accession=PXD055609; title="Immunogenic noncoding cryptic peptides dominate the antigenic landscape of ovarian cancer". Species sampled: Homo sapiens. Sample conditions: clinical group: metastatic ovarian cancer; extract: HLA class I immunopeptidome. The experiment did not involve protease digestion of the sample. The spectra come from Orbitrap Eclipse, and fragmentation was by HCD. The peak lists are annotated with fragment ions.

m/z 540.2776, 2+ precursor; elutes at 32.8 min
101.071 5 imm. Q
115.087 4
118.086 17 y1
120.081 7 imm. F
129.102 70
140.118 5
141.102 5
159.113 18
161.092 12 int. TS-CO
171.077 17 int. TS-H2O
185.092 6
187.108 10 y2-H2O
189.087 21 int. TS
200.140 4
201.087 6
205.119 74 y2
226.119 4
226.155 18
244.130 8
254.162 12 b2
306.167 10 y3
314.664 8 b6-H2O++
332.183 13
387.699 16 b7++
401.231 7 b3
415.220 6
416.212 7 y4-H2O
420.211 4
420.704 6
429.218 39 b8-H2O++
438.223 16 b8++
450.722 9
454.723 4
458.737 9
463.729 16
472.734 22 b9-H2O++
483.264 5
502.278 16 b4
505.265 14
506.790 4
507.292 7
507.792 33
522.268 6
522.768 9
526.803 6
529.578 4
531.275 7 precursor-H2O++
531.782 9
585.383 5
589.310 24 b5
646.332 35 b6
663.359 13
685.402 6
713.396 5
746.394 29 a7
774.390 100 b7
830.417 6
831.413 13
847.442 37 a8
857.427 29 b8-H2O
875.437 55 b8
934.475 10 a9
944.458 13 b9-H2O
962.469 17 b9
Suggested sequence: RPFTSGQTSV [very strong]
PTMs: none | Chemical formula: C46H74N14O16 | Monoisotopic mass: 1078.5407 Da | Matched intensity: 65% | Bonds covered: 8 of 9 | Stretches of unproven order: R1-P2